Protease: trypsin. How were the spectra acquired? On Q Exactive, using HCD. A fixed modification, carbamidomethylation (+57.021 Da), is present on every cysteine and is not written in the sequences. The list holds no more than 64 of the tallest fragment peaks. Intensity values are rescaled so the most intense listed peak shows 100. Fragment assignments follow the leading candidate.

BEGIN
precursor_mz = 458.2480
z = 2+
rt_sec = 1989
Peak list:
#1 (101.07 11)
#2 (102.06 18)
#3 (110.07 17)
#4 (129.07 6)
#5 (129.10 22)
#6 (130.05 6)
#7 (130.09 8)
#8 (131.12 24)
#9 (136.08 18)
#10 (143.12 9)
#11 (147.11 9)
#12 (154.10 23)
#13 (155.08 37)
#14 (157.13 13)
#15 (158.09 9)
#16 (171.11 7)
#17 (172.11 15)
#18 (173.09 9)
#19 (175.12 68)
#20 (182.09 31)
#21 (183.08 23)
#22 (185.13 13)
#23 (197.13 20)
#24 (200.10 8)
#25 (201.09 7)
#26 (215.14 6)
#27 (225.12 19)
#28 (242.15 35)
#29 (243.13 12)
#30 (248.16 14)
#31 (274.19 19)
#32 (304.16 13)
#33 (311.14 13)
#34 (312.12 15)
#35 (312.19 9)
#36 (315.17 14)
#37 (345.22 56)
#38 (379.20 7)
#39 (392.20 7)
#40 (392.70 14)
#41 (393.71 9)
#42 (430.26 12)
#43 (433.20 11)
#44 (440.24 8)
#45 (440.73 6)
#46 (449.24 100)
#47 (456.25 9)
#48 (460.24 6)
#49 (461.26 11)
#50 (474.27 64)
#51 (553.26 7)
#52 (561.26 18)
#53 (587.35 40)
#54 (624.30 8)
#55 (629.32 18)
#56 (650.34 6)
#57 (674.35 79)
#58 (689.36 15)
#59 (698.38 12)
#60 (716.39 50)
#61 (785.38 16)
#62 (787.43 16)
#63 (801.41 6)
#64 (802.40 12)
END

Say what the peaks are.
101.07 = a1, 102.06 = imm E, 143.12 = int AV-CO, 158.09 = y1-NH3, 171.11 = int AV, 172.11 = a2, 173.09 = int AE-CO, 175.12 = y1, 182.09 = b2-H2O, 183.08 = b2-NH3, 200.10 = b2, 201.09 = int AE, 215.14 = int EL-CO, 225.12 = int EL-H2O, 243.13 = int EL, 274.19 = y2, 311.14 = b3-H2O, 312.12 = b3-NH3, 345.22 = y3, 449.24 = parent-H2O^2, 456.25 = y4-H2O, 474.27 = y4, 553.26 = b5-H2O, 587.35 = y5, 624.30 = b6-H2O, 698.38 = y6-H2O, 716.39 = y6, 787.43 = y7

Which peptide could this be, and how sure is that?
  QAELEAVR: 99%

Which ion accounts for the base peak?
m/z 449.24 is assigned as parent-H2O^2, that is, the whole peptide after loss of water.